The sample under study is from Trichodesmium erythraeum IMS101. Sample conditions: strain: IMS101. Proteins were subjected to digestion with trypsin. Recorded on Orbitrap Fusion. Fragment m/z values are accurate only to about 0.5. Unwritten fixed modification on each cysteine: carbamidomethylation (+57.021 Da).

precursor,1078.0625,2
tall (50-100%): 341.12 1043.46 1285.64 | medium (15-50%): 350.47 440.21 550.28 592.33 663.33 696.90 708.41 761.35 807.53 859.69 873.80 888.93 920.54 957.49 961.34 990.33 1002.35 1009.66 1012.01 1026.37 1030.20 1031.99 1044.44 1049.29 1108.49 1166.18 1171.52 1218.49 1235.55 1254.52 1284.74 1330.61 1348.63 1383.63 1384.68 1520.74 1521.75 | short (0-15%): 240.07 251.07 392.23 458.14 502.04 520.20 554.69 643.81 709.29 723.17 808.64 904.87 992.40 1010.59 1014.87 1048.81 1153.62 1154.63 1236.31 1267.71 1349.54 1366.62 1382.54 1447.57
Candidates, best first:
1) ASVTVLHVIQPQVTSEGM(ox)SR (0.90)
Elemental formula: C91H155N27O31S; Monoisotopic mass: 2154.1103 Da; Intensity explained: 25%; Backbone bonds with an ion: 4 of 19; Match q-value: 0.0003; Taxon: Trichodesmium erythraeum
Assigned peaks:
mz,ion
341.12,b4-H2O
708.41,b7
1348.63,y12
440.21,b5-H2O
920.54,b9
807.53,b8
1235.55,y11
1330.61,y12-H2O
1218.49,y11-NH3
458.14,b5
808.64,b8 13C
709.29,b7 13C
992.40,y9-H2O
1349.54,y12 13C
1447.57,y13
240.07,b3-H2O